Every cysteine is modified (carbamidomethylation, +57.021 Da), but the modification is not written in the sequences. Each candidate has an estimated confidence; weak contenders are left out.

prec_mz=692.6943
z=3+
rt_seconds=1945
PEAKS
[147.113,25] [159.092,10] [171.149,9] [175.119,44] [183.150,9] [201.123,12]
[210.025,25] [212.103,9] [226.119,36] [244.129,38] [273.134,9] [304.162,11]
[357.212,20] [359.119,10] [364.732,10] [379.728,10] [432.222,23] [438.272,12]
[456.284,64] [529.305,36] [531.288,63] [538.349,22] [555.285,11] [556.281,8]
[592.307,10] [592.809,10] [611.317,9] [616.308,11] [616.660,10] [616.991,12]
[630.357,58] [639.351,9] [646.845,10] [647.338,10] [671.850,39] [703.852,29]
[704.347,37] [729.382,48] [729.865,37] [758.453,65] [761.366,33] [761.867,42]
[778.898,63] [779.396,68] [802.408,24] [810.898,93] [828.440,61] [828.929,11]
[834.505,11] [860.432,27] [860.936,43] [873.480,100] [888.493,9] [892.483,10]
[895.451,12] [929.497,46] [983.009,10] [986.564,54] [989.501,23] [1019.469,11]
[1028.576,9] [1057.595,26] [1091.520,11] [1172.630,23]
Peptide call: LDKVVDSM(ox)DALDKVVQER
Certainty: 99%
Alternatives: -
Formula: C87H150N24O32S; Monoisotopic mass: 2075.0569 Da; Precursor mass error: +2.0 ppm; Cleavages seen: 15 of 17; Precursor neutral mass: 2075.061 Da
Interpreted peaks:
| m/z | ion |
|---|---|
| 175.119 | y1 |
| 201.123 | a2 |
| 244.129 | int(DK) |
| 304.162 | y2 |
| 357.212 | b3 |
| 379.728 | y6++ |
| 432.222 | y3 |
| 438.272 | b4-H2O |
| 456.284 | b4 |
| 529.305 | y9++ |
| 531.288 | y4 |
| 616.660 | y16+++ |
| 616.991 | y16+++ 13C |
| 630.357 | y5 |
| 671.850 | y12-CH4SO++ |
| 703.852 | y12++ |
| 704.347 | y12++ 13C |
| 758.453 | y6 |
| 761.366 | y13++ |
| 761.867 | y13++ 13C |
| 778.898 | y14-CH4SO++ |
| 779.396 | y14-CH4SO++ 13C |
| 810.898 | y14++ |
| 828.440 | y15-CH4SO++ |
| 860.432 | y15++ |
| 860.936 | y15++ 13C |
| 873.480 | y7 |
| 986.564 | y8 |
| 1019.469 | b9 |
| 1057.595 | y9 |
| 1172.630 | y10 |

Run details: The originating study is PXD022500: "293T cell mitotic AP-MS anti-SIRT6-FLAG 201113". Derived from Homo sapiens. Paclitaxel-arrested 293T cells lysed, anti-FLAG immunoprecipitation, SDS-PAGE, in-gel tryptic digestion; nano-LC C18 120 min gradient, Q Exactive HF-X DDA, ion trap CID MS/MS; Sequest HT/Proteome Discoverer and SAINT scoring. The sample: strain: HEK293T; material: cells; treatment: paclitaxel (mitotic arrest); time: mitosis; medium: DMEM with 10% fetal bovine serum; extract: anti-FLAG immunoprecipitation, in-gel digest. Proteolysis: trypsin. The experiment used HCD for fragmentation.